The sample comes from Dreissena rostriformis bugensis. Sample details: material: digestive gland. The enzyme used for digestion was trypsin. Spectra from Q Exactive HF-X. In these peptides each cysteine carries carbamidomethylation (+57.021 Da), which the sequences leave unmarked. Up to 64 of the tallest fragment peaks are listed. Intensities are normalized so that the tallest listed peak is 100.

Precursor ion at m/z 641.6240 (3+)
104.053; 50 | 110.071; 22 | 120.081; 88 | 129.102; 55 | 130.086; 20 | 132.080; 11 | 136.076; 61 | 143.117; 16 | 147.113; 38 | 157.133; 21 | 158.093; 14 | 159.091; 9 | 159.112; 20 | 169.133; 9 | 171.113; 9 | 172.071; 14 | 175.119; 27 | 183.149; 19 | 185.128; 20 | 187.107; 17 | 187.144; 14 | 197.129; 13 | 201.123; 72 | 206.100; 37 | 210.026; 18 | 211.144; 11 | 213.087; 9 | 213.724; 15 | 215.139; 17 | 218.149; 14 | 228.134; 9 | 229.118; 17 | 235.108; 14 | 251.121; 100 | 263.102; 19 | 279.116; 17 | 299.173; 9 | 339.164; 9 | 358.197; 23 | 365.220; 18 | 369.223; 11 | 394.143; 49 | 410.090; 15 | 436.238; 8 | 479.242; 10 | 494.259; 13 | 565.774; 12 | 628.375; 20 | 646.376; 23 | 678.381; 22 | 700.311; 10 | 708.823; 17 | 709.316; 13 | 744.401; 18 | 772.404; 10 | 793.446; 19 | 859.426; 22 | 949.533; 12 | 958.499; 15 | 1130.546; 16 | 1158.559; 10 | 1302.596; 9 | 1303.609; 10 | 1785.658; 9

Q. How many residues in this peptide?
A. 17 amino acid residues.

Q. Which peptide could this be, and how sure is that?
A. MFDINGDGDVDHLEFAK
Posterior probability: 0.99

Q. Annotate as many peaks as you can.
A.
immonium M: 104.053
immonium H: 110.071
immonium F: 120.081
y1-H2O: 129.102
y1-NH3: 130.086
y1: 147.113
internal NG: 172.071
y2-NH3: 201.123
y2: 218.149
internal IN: 228.134
internal DI: 229.118
internal FD-CO: 235.108
a2: 251.121
internal FD: 263.102
b2: 279.116
y3: 365.220
b3: 394.143
y4: 494.259
y10 2+: 565.774
y13-NH3 2+: 700.311
y13 2+: 708.823
y6: 744.401
y7: 859.426
y8: 958.499
y10: 1130.546
y12: 1302.596
y12 M+1: 1303.609

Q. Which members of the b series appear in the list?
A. b2 and b3.

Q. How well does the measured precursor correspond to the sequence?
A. Compared with the calculated m/z (641.6245), the error amounts to -0.8 ppm.

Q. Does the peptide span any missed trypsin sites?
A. Count: 0.

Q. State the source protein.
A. EF-hand domain-containing protein (DPMN_027016, A0A9D4LSB1, Dreissena polymorpha), residues 282 to 298.